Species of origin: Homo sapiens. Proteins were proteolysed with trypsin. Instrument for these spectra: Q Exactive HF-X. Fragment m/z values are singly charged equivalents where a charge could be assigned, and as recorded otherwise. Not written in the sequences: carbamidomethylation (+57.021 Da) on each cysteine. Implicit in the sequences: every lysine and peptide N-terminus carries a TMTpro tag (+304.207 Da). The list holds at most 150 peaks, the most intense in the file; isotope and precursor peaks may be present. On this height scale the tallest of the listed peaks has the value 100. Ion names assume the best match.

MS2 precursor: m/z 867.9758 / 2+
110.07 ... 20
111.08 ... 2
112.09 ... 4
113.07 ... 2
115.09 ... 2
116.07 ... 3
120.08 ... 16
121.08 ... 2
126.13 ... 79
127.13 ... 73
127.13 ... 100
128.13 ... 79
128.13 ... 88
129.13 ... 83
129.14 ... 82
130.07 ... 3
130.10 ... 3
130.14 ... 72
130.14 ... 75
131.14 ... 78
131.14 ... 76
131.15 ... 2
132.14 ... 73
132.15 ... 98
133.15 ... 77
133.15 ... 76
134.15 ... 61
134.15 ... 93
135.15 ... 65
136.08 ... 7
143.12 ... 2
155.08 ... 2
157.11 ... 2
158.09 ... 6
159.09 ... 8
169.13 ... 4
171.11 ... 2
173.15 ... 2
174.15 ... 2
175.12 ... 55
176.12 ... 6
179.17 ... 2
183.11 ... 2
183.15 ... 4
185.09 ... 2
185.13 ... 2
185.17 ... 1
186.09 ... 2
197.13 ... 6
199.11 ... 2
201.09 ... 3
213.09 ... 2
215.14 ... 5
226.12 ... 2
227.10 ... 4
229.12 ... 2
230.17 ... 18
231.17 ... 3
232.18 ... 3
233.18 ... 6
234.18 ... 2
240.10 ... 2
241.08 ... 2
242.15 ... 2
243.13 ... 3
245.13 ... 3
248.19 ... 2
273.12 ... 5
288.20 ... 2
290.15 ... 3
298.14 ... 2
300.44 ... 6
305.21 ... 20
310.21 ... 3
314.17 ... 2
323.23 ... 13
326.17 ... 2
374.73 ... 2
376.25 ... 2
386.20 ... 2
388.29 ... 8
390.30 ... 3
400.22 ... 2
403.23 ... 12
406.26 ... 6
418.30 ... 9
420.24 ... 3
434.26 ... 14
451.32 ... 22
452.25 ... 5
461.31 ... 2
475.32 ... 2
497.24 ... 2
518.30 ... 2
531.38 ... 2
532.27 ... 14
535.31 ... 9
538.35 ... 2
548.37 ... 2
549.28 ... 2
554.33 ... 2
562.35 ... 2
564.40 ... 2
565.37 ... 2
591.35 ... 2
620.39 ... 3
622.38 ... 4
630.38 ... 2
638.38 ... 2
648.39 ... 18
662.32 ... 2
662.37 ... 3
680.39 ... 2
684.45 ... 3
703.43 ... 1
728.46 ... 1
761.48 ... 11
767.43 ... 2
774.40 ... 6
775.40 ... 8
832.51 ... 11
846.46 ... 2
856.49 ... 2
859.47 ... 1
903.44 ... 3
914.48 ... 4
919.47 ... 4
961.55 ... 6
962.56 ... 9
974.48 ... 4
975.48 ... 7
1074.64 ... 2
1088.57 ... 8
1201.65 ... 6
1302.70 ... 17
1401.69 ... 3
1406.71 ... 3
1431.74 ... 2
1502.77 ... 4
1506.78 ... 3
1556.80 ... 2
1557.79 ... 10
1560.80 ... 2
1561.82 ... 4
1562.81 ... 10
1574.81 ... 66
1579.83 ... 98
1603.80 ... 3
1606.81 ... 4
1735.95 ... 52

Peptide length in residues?
Length: 12 residues.

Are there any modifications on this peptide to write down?
No modification to report.

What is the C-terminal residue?
Arginine (R).

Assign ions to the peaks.
imm R-NH3 at 112.09 | tag reporter at 126.13 | tag reporter at 127.13 | tag reporter at 127.13 | tag reporter at 128.13 | tag reporter at 128.13 | tag reporter at 129.13 | tag reporter at 129.14 | tag reporter at 130.14 | tag reporter at 130.14 | tag reporter at 131.14 | tag reporter at 131.14 | tag reporter at 131.15 | tag reporter at 132.14 | tag reporter at 132.15 | tag reporter at 133.15 | tag reporter at 133.15 | tag reporter at 134.15 | tag reporter at 134.15 | tag reporter at 135.15 | y1-H2O at 157.11 | y1-NH3 at 158.09 | y1 at 175.12 | y1+i at 176.12 | y2-NH3 at 273.12 | y2 at 290.15 | cleaved tag at 305.21 | internal IAE at 314.17 | y3-NH3 at 386.20 | y3 at 403.23 | a1 at 406.26 | b1 at 434.26 | y4 at 532.27 | b2 at 535.31 | a3 at 620.39 | b3-H2O at 630.38 | b3 at 648.39 | b4 at 761.48 | y6 at 774.40 | b5 at 832.51 | y7 at 903.44 | b6 at 961.55 | y8 at 974.48 | b7 at 1074.64

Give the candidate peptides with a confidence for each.
1. ETLIAEIEELDR | very strong

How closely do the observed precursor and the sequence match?
Calculated m/z: 867.9759; error: -0.1 ppm.

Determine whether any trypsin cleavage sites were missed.
None present.

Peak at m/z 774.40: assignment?
The signal at m/z 774.40 is annotated y6: the last 6 residues (IEELDR), charge 1+.